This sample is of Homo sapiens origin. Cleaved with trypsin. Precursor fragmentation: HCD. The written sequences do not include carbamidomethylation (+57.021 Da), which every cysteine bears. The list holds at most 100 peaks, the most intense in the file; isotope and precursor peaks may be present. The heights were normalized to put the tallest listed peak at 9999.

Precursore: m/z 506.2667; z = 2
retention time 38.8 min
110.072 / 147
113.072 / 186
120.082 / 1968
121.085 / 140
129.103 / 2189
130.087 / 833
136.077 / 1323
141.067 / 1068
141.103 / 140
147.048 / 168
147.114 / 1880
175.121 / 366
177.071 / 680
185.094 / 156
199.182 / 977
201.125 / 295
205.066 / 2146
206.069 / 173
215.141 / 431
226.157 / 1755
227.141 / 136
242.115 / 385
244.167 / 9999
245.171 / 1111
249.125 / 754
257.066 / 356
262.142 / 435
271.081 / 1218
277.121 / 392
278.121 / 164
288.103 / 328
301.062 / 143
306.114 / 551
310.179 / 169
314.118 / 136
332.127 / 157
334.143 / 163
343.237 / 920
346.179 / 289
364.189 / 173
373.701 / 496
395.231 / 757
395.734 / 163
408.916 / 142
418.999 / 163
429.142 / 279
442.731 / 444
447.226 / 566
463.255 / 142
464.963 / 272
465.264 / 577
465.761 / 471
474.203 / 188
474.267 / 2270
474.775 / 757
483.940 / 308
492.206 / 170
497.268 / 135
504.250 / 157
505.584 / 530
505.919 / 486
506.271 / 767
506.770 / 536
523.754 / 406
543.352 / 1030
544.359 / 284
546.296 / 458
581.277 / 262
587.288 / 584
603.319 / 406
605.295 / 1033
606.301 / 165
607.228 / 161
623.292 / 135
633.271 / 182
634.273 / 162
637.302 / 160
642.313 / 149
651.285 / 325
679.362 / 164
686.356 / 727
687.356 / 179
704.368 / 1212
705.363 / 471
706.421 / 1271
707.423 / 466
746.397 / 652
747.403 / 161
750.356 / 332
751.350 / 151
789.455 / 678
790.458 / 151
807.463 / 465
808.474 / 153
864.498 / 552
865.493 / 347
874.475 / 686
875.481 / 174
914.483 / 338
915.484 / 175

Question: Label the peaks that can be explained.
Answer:
m/z 147.114: y1
m/z 244.167: y2
m/z 343.237: y3
m/z 543.352: y5
m/z 706.421: y6
m/z 807.463: y7
m/z 205.066: b2
m/z 306.114: b3
m/z 129.103: y1-H2O
m/z 130.087: y1-NH3
m/z 226.157: y2-H2O
m/z 227.141: y2-NH3
m/z 789.455: y7-H2O
m/z 395.231: y7-H2O++
m/z 141.067: b2-CH4SO
m/z 242.115: b3-CH4SO
m/z 288.103: b3-H2O
m/z 605.295: b6-CH4SO
m/z 651.285: b6-H2O
m/z 704.368: b7-CH4SO
m/z 750.356: b7-H2O
m/z 177.071: a2
m/z 474.267: parent-CH4SO++
m/z 201.125: internal SL
m/z 346.179: internal YSL-H2O
m/z 364.189: internal YSL
m/z 463.255: internal YSLV
m/z 136.077: Imm-Y
m/z 206.069: b2 iso1
m/z 245.171: y2 iso1
m/z 395.734: y7-H2O++ iso1
m/z 544.359: y5 iso1
m/z 606.301: b6-CH4SO iso1
m/z 707.423: y6 iso1
m/z 790.458: y7-H2O iso1
m/z 808.474: y7 iso1

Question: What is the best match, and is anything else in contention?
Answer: M[+15.9949]GTYSLVPK
ID confidence: 0.99

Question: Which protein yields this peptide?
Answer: Histone-lysine N-methyltransferase EHMT1 (EHMT1, Q9H9B1), residues 293 to 301.

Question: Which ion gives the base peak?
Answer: m/z 244.167: y2, the last 2 residues (PK), charge 1+.

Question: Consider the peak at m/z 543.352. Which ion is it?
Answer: m/z 543.352 is labelled y5, which refers to the last 5 residues (SLVPK), charge 1+.